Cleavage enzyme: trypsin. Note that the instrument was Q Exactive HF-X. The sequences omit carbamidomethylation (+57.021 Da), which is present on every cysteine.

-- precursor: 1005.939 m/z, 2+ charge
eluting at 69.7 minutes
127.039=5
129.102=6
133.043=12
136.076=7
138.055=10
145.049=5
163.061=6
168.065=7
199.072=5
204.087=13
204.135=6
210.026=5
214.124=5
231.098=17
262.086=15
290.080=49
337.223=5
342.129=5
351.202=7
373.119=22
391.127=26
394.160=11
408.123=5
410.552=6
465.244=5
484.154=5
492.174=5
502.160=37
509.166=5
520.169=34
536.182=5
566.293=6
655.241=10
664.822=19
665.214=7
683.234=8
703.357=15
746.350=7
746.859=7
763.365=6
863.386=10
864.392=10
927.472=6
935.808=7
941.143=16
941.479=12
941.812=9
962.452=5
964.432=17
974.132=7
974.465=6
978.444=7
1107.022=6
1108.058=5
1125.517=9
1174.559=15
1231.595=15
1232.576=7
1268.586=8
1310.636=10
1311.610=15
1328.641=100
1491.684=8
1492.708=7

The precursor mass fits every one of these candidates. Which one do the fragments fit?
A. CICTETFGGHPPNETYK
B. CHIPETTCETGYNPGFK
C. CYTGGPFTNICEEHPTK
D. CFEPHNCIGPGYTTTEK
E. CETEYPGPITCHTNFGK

Candidate E. A count of matched b and y ions gives 0 for A, 1 for B, 0 for C, 0 for D and 17 for E.

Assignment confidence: very strong
Assignments:
* 204.135 = y2
* 351.202 = y3
* 465.244 = y4
* 566.293 = y5
* 703.357 = y6
* 863.386 = y7
* 964.432 = y8
* 1174.559 = y10
* 1231.595 = y11
* 1328.641 = y12
* 664.822 = y12²⁺
* 1491.684 = y13
* 746.350 = y13²⁺
* 290.080 = b2
* 391.127 = b3
* 520.169 = b4
* 683.234 = b5
* 129.102 = y1-H2O
* 1310.636 = y12-H2O
* 1311.610 = y12-NH3
* 373.119 = b3-H2O
* 502.160 = b4-H2O
* 665.214 = b5-H2O
* 133.043 = a1
* 262.086 = a2
* 492.174 = a4
* 655.241 = a5
* 231.098 = internal ET
* 394.160 = internal TEY
* 136.076 = imm(Y)
* 864.392 = y7 iso1